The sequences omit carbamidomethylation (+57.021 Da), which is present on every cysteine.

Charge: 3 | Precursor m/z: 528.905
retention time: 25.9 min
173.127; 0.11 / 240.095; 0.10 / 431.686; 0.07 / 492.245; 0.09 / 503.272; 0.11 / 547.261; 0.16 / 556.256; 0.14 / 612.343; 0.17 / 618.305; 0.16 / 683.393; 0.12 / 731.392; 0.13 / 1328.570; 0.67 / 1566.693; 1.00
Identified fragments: y4 = 503.272, y5 +D = 618.305, y6 +L = 731.392, y12 = 1328.570, y10-H2O 2+ = 547.261, b2-NH3 = 240.095
Rank 1: QQGCEGGHLDAAWR
ID confidence: 90%
Chemical formula: C65H97N23O22S
Bonds covered: 4 of 13
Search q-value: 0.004
Protein's organism: Drosophila melanogaster
Residues whose order the peaks leave open: G3-H8, A11-R14

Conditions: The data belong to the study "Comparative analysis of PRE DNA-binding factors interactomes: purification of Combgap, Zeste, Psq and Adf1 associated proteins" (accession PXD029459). Sample origin: Drosophila melanogaster. The sample: strain: S2 cells; material: nuclear extract; extract: immunoprecipitation eluate. The digesting enzyme was trypsin. Mass spectrometer: Orbitrap Fusion Lumos.